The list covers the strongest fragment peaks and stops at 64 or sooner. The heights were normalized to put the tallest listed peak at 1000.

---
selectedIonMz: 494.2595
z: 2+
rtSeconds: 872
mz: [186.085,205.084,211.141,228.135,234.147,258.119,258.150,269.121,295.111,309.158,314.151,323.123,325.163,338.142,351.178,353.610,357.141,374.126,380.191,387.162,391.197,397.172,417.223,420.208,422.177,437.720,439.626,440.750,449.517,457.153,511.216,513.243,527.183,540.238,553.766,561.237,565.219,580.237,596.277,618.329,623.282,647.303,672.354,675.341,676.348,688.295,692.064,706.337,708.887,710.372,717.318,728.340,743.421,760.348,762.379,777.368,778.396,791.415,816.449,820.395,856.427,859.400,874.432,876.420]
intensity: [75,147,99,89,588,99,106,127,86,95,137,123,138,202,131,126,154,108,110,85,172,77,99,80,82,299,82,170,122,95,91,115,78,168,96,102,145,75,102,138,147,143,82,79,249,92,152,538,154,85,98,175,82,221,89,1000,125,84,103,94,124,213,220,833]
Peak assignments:
234.15  y(2)+ +SK
420.21  y(4)+ +GE
706.34  y(7)+ +ANT
777.37  y(8)+ +A
874.43  y(9)+ +P
437.72  y(9)++
211.14  b(2)+ +IP
760.35  y(8)-NH3+
380.19  y(8)-H2O++
856.43  y(9)-H2O+
Ranked matches:
  IPAANTGESK - 0.98
Modifications: none | Chemical formula: C41H70N12O16 | Theoretical neutral mass: 986.5033 Da | Precursor error: +1.2 ppm | Matched intensity: 32% | Backbone bonds with an ion: 5 of 9 | From protein: 14-3-3 protein epsilon (Ywhae, P62260) | Residues: 109-118 | Species: Rattus norvegicus | Specificity: one end was not made by the enzyme | Order not fixed by the main ion series: A4-T6, G7-E8, S9-K10

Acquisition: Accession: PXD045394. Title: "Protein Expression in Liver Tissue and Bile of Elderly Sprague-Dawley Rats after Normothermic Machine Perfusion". Species of origin: Rattus norvegicus. The study asks how donor age affects liver graft quality during normothermic ex vivo machine perfusion. Livers from 3- and 12-month-old rats were either perfused for 6 hours at 37 °C or kept in static cold storage as reference (6 per group). Liver tissue and bile after perfusion were analysed by label-free proteomics. The sample: strain: Sprague-Dawley; material: liver tissue. Enzyme: trypsin. For these measurements the instrument was impact II.